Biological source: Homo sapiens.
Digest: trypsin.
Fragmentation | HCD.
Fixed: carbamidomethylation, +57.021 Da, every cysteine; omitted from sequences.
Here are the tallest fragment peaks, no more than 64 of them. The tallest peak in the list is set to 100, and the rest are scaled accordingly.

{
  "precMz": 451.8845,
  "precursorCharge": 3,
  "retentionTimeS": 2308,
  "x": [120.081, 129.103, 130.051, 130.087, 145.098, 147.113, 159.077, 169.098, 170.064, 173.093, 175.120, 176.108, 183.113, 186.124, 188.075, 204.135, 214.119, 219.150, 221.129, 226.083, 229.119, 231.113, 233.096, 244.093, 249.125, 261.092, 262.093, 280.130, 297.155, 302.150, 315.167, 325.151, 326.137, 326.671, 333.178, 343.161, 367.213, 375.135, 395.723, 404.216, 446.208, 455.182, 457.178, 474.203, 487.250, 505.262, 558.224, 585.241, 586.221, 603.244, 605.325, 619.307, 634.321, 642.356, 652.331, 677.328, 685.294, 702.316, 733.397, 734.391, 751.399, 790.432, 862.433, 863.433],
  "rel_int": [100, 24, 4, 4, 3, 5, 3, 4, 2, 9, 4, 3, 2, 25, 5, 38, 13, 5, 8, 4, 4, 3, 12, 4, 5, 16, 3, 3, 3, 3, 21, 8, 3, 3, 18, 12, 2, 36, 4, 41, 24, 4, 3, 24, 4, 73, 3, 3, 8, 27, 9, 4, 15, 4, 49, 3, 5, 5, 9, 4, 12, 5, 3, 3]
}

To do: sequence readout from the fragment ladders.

Precursor record: m/z 451.8845 | charge 3+ | neutral mass 1352.632 Da.

Here is the y series, read from the C-terminus and starting from water plus a proton (19.018):
y1 147.113: +128.095 = K
y2 204.135: +57.022 = G
y3 333.178: +129.043 = E
y4 404.216: +71.038 = A
y5 505.262: +101.046 = T
y6 652.331: +147.069 = F
y7 751.399: +99.068 = V
Last y ion to whole peptide (MH+): 602.24 = a gap of unknown composition

With a proton (1.007) as the starting point, the b ladder from the N-terminus reads:
b2 261.092: +260.085 = possibly E + M (order not shown)
b3 375.135: +114.043 = N
b4 474.203: +99.068 = V
b5 603.244: +129.041 = E
b6 702.316: +99.072 = V

Sequence with mass gaps: <260.085>NVEVFTAEGK.

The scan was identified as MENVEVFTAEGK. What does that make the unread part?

Gap 260.085 -> ME (260.083)
Peptide mass: 1352.628 Da (calculated).

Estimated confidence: secure
Annotation: y_1 +K at 147.113 | y_2 +G at 204.135 | y_3 +E at 333.178 | y_4 +A at 404.216 | y_5 +T at 505.262 | y_6 +F at 652.331 | y_6(2+) at 326.671 | y_7 +V at 751.399 | b_2 +ME at 261.092 | b_3 +N at 375.135 | b_4 +V at 474.203 | b_5 +E at 603.244 | b_6 +V at 702.316 | y_1-H2O at 129.103 | y_1-NH3 at 130.087 | y_2-H2O at 186.124 | y_3-H2O at 315.167 | y_5-H2O at 487.250 | y_6-H2O at 634.321 | y_7-H2O at 733.397 | y_8-H2O at 862.433 | b_4-NH3 at 457.178 | b_5-H2O at 585.241 | b_5-NH3 at 586.221 | b_6-NH3 at 685.294 | a_2 at 233.096 | parent-NH3(3+) at 446.208 | parent(2+) at 677.328 | int TA-CO at 145.098 | int TA at 173.093 | int NV at 214.119 | int FT-CO at 221.129 | int EN-H2O at 226.083 | int VE at 229.119 | int FT-H2O at 231.113 | int EN at 244.093 | int FT at 249.125 | int ENV-H2O at 325.151 | int ENV at 343.161 | Imm-F at 120.081